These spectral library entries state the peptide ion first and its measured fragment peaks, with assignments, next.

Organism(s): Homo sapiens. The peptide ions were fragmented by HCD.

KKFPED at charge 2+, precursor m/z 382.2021
116.034	142 <y1-H2O>
120.081	331 <immonium F>
129.102	420
134.045	807 <y1>
199.107	183 <int PE-CO>
217.133	126 <int FP-CO>
227.102	634 <int PE>
228.652	524
231.149	174
240.170	316 <b2-NH3>
245.076	547 <y2-H2O>
245.129	240 <int FP>
258.160	178
270.663	115
286.155	129
293.173	537
301.686	167
304.165	137
307.170	504 <b5-NH3^2>
316.176	211
342.129	431 <y3-H2O>
351.202	132
360.139	1000 <y3>
364.684	217
369.228	154
373.689	600 <parent-NH3^2>
386.254	120 <b3-H2O>
387.238	597 <b3-NH3>
401.218	270
404.265	142 <b3>
453.248	163
470.275	156
471.259	209
498.271	540
502.263	228 <int KFPE>
507.208	331 <y4>
515.297	202
516.285	191
530.262	126
635.302	453 <y5>
ID confidence: 0.95

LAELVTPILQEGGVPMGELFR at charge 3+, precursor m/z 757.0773
157.132	41 <a2>
159.091	40
183.148	46
185.128	141 <b2>
200.596	36
201.105	45
201.123	64 <int VT>
242.148	35 <int LQ>
242.464	150
243.132	57 <int EL>
295.249	31
314.169	188 <b3>
338.305	34
387.163	33
425.216	228 <y7^2>
427.252	73 <b4>
435.274	51 <y3>
515.221	39
542.899	35
586.262	38
621.333	181 <y5>
627.368	35 <b6>
651.335	39
734.274	47
751.660	34
752.369	71 <y6>
796.423	46
799.369	68
821.527	33
837.501	42 <b8>
841.351	38
845.400	39
849.424	1000 <y7>
977.450	36
1005.522	48 <y9>
1062.532	274 <y10>
1191.577	135 <y11>
1319.616	57
2096.537	65
2210.191	44
ID confidence: 0.99

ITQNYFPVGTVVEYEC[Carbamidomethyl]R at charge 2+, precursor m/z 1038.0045
101.071	89 <immonium Q>
120.081	75 <immonium F>
136.076	81 <immonium Y>
183.114	42
197.128	53 <b2-H2O>
230.114	62 <int TQ>
243.108	69 <int QN>
278.114	55 <int NY>
325.186	89 <b3-H2O>
335.147	74 <y2>
344.156	80 <int TQN>
406.171	83 <int QNY>
425.179	91 <int NYF>
457.240	60 <b4>
464.190	44 <y3>
507.218	82 <int TQNY>
575.284	67
592.307	58 <a5>
603.277	57 <b5-NH3>
620.304	147 <b5>
627.252	88 <y4>
654.285	64
654.814	45 <y11^2>
655.301	44
722.356	73
749.360	46 <b6-H2O>
750.348	92 <b6-NH3>
756.296	79 <y5>
767.371	104 <b6>
855.363	74 <y6>
1040.207	65
1055.464	42
1112.501	230 <y9>
1290.601	43 <y11-H2O>
1291.610	45 <y11-NH3>
1308.621	1000 <y11>
1374.637	53
1455.689	296 <y12>
1618.768	80 <y13>
1732.809	53 <y14>
ID confidence: 0.99